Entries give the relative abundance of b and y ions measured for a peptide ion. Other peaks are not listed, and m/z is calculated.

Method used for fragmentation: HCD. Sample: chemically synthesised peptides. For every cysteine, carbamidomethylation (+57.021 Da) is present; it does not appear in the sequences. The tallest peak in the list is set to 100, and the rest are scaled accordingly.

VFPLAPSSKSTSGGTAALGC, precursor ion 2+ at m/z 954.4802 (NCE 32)
236.070: 100 y2
1380.642: 91 y15
179.048: 76 y1
247.144: 44 b2
349.154: 38 y3
528.318: 34 b5
344.197: 29 b3
1451.679: 18 y16
831.412: 16 y18++
457.281: 15 b4
420.191: 14 y4
690.825: 9 y15++
1109.526: 9 y12
726.343: 7 y16++
1283.590: 7 y14
491.228: 6 y5
706.319: 6 y8
1559.806: 6 b17
1661.816: 6 y18
981.431: 5 y11
1196.558: 4 y13
1564.764: 3 y17

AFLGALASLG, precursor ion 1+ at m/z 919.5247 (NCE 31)
460.255: 100 b5
573.340: 53 b6
389.218: 31 b4
644.377: 25 b7
219.113: 21 b2
332.197: 16 b3
731.409: 12 b8

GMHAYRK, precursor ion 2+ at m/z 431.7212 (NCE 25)
337.690: 100 y5++
537.314: 41 y4
674.373: 19 y5
326.128: 16 b3
466.277: 11 y3
403.211: 8 y6++
147.113: 7 y1
397.165: 6 b4
358.668: 4 b6++
189.069: 3 b2
716.330: 1 b6